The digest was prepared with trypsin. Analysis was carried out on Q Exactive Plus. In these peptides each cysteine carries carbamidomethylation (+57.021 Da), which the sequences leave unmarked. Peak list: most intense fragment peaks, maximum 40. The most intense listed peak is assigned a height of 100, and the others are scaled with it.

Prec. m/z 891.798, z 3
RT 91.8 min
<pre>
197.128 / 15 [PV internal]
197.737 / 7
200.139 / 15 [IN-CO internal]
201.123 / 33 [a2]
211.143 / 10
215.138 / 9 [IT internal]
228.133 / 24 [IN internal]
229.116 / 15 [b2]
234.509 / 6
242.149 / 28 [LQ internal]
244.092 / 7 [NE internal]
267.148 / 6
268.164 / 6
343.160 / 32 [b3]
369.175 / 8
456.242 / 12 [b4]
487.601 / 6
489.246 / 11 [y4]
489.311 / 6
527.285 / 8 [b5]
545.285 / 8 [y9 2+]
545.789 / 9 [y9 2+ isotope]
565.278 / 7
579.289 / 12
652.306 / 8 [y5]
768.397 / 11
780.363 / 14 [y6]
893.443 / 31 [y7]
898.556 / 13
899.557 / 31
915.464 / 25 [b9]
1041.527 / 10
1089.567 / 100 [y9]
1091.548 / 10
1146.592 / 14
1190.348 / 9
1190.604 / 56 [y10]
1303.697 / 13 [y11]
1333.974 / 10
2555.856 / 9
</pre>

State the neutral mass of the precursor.
2672.372 Da, from (m/z − 1.00728) × 3.

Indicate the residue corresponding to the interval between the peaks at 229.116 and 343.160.
Peak-to-peak difference 114.044; matches asparagine (N), residue mass 114.043.

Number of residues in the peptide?
Peptide length = 25 residues.

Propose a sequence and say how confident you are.
DINIAM[Oxidation]AVAIDGGLITPVLQYANER
Chance of being right: 90%

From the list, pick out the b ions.
b2, b3, b4, b5 and b9.

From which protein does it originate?
Dihydrolipoamide acetyltransferase component of pyruvate dehydrogenase complex (DHLTA_3, B7GDA9), residues 336 to 360 (shared; other genes: 1).

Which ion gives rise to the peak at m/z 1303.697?
mz=1303.697; ion=y11; description=the last 11 residues (ITPVLQYANER), charge 1+

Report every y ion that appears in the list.
y4, y5, y6, y7, y9, y10 and y11.